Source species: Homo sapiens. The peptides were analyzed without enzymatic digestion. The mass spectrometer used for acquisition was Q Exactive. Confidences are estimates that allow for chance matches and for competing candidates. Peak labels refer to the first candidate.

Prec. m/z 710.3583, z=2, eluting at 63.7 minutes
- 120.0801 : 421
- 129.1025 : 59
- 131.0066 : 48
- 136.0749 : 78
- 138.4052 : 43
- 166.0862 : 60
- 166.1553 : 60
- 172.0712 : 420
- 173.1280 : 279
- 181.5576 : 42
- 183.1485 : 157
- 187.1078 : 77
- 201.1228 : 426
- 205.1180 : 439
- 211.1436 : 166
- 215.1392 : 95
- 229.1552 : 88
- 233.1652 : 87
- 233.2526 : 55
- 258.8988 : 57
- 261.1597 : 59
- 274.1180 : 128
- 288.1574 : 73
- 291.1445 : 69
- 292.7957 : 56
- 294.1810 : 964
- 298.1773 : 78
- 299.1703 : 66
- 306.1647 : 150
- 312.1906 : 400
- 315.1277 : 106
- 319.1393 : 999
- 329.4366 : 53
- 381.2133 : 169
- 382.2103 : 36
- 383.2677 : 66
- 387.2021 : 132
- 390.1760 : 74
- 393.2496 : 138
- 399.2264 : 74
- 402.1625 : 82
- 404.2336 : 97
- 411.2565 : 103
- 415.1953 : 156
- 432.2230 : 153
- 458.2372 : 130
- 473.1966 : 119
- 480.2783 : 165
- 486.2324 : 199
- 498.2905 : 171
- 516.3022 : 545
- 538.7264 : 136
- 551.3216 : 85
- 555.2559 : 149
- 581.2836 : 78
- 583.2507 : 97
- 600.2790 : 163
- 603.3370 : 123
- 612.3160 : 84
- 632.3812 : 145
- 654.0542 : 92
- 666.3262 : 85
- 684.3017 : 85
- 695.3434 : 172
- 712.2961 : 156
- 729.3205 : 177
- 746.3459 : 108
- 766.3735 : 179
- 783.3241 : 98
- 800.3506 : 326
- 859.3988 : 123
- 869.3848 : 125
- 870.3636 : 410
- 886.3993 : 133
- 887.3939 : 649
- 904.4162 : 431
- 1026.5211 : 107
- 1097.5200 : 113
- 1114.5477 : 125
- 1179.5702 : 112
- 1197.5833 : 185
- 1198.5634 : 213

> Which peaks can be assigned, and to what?
* 120.08 = F immonium
* 172.07 = b2
* 173.13 = TV-CO internal
* 183.15 = PL-CO internal
* 187.11 = y2-H2O
* 201.12 = TV internal
* 205.12 = y2
* 211.14 = PL internal
* 215.14 = LT internal
* 233.17 = FL-CO internal
* 261.16 = FL internal
* 288.16 = y3-H2O
* 291.14 = a3
* 294.18 = PLT-H2O internal
* 298.18 = SPL internal
* 299.17 = LAN internal
* 306.16 = y3
* 312.19 = PLT internal
* 315.13 = ANE internal
* 319.14 = b3
* 399.23 = SPLT internal
* 402.16 = NEAS internal
* 411.26 = PLTV internal
* 415.20 = b4-NH3
* 432.22 = b4
* 486.23 = b5-NH3
* 498.29 = y5-H2O
* 516.30 = y5
* 600.28 = b6-NH3
* 603.34 = y6
* 729.32 = b7-NH3
* 746.35 = b7
* 800.35 = b8-NH3
* 886.40 = b9-H2O
* 887.39 = b9-NH3
* 904.42 = b9
* 1097.52 = b11-NH3
* 1114.55 = b11
* 1197.58 = b12-H2O
* 1198.56 = b12-NH3

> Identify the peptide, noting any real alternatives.
GNFLANEASPLTVS
ID confidence: confident, 99%